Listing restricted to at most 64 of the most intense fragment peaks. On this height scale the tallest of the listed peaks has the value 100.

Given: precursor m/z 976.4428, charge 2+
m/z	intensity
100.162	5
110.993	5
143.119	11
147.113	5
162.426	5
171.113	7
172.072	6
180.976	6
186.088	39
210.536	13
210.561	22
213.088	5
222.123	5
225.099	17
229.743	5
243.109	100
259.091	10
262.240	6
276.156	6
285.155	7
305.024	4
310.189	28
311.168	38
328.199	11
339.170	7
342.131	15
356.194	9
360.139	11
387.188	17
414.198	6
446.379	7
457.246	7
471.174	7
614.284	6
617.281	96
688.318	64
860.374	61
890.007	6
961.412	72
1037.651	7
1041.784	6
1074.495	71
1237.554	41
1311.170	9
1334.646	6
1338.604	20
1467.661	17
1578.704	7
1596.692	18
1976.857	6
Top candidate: ANGIEETYITGDAPDEEK
Confidence: high
Mass error: +0.8 ppm | Matched intensity: 80% | Protein: Uronate isomerase (uxaC, O34808) | Position in protein: 67-84 | Organism: Bacillus subtilis | Residues the ladder does not order: A1-N2, G11-D12, P14-E16
Fragment matches:
internal-GI-CO: 143.119
y(1): 147.113
internal-GI: 171.113
internal-NG: 172.072
b(2): 186.088
internal-PD: 213.088
b(3)-H2O: 225.099
b(3): 243.109
internal-EE: 259.091
y(2): 276.156
internal-NGI: 285.155
a(4): 328.199
b(4)-NH3: 339.170
internal-PDE: 342.131
b(4): 356.194
internal-EET: 360.139
y(3)-H2O: 387.188
internal-NGIE: 414.198
internal-PDEE: 471.174
b(6): 614.284
y(5): 617.281
y(6): 688.318
y(8): 860.374
y(9): 961.412
y(10): 1074.495
y(11): 1237.554
y(12): 1338.604
y(13): 1467.661
y(14)-H2O: 1578.704
y(14): 1596.692

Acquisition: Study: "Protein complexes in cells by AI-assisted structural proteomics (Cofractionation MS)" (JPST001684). Material from Bacillus subtilis subsp. subtilis str. 168 was analysed. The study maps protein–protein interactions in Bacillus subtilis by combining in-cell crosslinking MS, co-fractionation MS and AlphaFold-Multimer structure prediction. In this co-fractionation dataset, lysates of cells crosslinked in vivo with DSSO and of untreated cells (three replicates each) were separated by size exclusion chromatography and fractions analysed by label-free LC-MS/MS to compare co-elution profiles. Recorded for this sample: strain: 168. Digested with trypsin. The instrument was Q Exactive.